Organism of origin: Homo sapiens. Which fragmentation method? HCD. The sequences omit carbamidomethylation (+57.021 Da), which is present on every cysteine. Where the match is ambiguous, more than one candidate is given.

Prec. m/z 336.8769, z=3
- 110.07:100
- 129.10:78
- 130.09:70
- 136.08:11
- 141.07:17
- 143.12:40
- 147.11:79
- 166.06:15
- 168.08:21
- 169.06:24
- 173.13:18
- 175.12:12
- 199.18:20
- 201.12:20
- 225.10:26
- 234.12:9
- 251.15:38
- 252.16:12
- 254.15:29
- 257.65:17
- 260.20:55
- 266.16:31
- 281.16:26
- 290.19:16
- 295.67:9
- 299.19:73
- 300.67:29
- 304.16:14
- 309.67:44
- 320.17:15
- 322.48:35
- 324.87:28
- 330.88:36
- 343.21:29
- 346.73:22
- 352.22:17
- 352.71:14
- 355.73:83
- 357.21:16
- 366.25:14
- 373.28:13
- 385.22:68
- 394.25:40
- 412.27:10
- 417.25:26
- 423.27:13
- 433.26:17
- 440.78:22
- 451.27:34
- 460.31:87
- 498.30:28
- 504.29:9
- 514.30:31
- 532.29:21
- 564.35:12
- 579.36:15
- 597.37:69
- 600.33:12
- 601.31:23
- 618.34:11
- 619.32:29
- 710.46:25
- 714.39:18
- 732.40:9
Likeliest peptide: QGIIHSILK [0.99]
Theoretical neutral mass: 1007.6128 Da
Share of listed intensity explained: 65%
Bond coverage: 8 of 8
From protein: Anthrax toxin receptor 1 (ANTXR1, Q9H6X2)
Species: Homo sapiens
Precursor neutral mass: 1007.609 Da
Order not shown by the fragments: none
Matched peaks: imm. H 110.07 | y4 460.31 | y6 2+ 355.73 | y1 147.11 | y1-H2O 129.10 | y5 2+ 299.19 | y1-NH3 130.09 | y5 597.37 | y2 260.20 | b6-H2O 2+ 309.67 | b4-H2O 394.25 | internal IH 251.15 | parent-H2O 3+ 330.88 | internal IIHS 451.27 | b5-H2O 2+ 266.16 | b6-NH3 619.32 | internal HS 225.10 | b3-H2O 281.16 | y6 710.46 | b2-NH3 169.06 | y8 2+ 440.78 | y6-H2O 2+ 346.73 | b5-NH3 532.29 | b2-H2O 168.08 | internal SI 201.12 | internal SI-CO 173.13 | y5-H2O 2+ 290.19 | y5-H2O 579.36 | y3 373.28 | b6-H2O 618.34 | y7 2+ 412.27 | b7-NH3 732.40